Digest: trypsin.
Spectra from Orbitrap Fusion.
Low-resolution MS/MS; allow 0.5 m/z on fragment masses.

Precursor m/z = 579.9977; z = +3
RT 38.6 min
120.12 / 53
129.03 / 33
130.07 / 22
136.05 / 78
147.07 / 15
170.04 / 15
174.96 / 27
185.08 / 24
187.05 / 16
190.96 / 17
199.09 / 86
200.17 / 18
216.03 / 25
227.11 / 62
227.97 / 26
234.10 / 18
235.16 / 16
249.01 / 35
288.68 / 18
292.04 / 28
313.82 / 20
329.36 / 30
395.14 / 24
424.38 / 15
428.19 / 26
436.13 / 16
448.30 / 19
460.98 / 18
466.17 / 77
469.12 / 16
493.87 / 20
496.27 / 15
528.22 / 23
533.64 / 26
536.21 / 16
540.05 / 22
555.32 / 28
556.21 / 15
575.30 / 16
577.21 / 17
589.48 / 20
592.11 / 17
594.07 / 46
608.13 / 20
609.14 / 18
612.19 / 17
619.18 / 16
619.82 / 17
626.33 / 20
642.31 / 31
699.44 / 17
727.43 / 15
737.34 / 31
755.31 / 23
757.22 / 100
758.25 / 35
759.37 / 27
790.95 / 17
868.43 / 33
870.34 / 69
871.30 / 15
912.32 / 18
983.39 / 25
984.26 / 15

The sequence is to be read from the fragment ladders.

A neutral mass of 1736.971 Da follows from the precursor at m/z 579.9977 with charge 3+.

With water plus a proton (19.018) as the starting point, the y ladder from the C-terminus reads:
y1 147.07: +128.05 = K/Q
y3 395.14: +248.07 = maybe F + T, or M(+15.99) + T; order not shown
y4 466.17: +71.03 = A
y5 594.07: +127.90 = K/Q
y6 757.22: +163.15 = Y
y7 870.34: +113.12 = L/I
y8 983.39: +113.05 = L/I
The last y ion falls 754.59 short of MH+, which corresponds to an open gap

For the b series, read from the N-terminus and start from a proton (1.007):
b2 227.11: +226.10 = maybe E + P, or L/I + L/I; order not shown
b? 555.32: +328.21 = an open gap
b? 626.33: +71.01 = A
b? 755.31: +128.98 = E
b? 868.43: +113.12 = L/I

These steps get as far as (226.10 Da)(328.21 Da)AELLY(K/Q)A(248.07 Da)(K/Q), leaving the gaps open. Mass does not tell L from I, so L stands for either.

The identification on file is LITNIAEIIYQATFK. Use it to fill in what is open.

- LI: calculated 226.168, observed 226.10
- TNI: calculated 328.175, observed 328.21
- TF: calculated 248.116, observed 248.07
The peptide's calculated mass is 1736.971 Da.

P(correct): 0.99
Explained peaks: 120.12 [imm(F)]; 129.03 [y1-H2O]; 136.05 [imm(Y)]; 147.07 [y1]; 199.09 [a2]; 227.11 [b2]; 395.14 [y3]; 436.13 [y7 2+]; 466.17 [y4]; 555.32 [b5]; 577.21 [y5-NH3]; 594.07 [y5]; 626.33 [b6]; 737.34 [b7-H2O]; 755.31 [b7]; 757.22 [y6]; 758.25 [y6 M+1]; 868.43 [b8]; 870.34 [y7]; 871.30 [y7 M+1]; 983.39 [y8]; 984.26 [y8 M+1]